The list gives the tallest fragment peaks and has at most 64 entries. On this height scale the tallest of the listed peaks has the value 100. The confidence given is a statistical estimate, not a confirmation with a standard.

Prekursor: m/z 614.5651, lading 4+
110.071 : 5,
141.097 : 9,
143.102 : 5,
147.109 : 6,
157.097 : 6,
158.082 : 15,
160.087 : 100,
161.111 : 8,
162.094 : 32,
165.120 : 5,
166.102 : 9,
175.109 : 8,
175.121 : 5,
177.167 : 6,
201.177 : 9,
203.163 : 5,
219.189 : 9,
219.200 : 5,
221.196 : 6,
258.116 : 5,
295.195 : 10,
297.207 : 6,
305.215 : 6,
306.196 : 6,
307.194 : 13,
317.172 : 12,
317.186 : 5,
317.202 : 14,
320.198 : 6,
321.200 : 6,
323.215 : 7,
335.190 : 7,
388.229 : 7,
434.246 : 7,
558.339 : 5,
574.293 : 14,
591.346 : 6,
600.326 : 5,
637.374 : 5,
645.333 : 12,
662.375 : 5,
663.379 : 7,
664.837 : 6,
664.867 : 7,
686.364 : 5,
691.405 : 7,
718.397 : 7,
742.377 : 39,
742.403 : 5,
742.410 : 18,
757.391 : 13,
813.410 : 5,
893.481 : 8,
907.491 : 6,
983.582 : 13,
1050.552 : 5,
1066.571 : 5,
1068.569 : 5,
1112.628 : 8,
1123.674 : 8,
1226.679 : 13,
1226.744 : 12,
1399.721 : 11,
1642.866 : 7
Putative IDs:
1) [iTRAQ8plex]-K[iTRAQ8plex]MDESEANEAPAGEAAAR	high, 90%
Formula: C87[13C]14H167N29[15N]2O37S; Calculated monoisotopic mass: 2454.2270 Da; Error: +1.7 ppm; Intensity explained: 21%; Bond coverage: 11 of 17; Source protein: Oxidation resistance protein 1 (Oxr1, Q4KMM3); Protein's organism: Mus musculus; Neutral mass: 2454.231 Da
Identified fragments: 175.12 is y1 +R; 388.23 is y4 +AAA; 574.29 is y6 +GE; 645.33 is y7 +A; 742.38 is y8 +P; 813.41 is y9 +A; 983.58 is b3 +[iTRAQ8plex]-K[iTRAQ8plex]MD; 1112.63 is b4 +E; 600.33 is b5++ +S; 1399.72 is b7 +EA; 757.39 is b8++ +N; 305.22 is whole tag

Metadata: This sample is of Mus musculus origin. An isogenic pair of normal and Ras-transformed NIH-3T3 mouse fibroblasts was used to test how three chemically different Hsp90 inhibitors (geldanamycin, PU-H71, pochoxime A) change the proteome, and whether transformed cells are more sensitive. Cells were treated at IC25 doses or with DMSO for 24 h, and the eight conditions were multiplexed with iTRAQ 8-plex in three biological experiments, each fractionated before LC-MS/MS. Experimental condition: material: cultured fibroblast cells; time: 24 h treatment; medium: DMEM with 10% fetal bovine serum; mixed in run: normal NIH-3T3 and Ras-transformed NIH-3T3 cells treated with vehicle (DMSO), geldanamycin, PU-H71 or pochoxime A. Protease used: trypsin. Tandem mass spectra were obtained on TripleTOF 5600.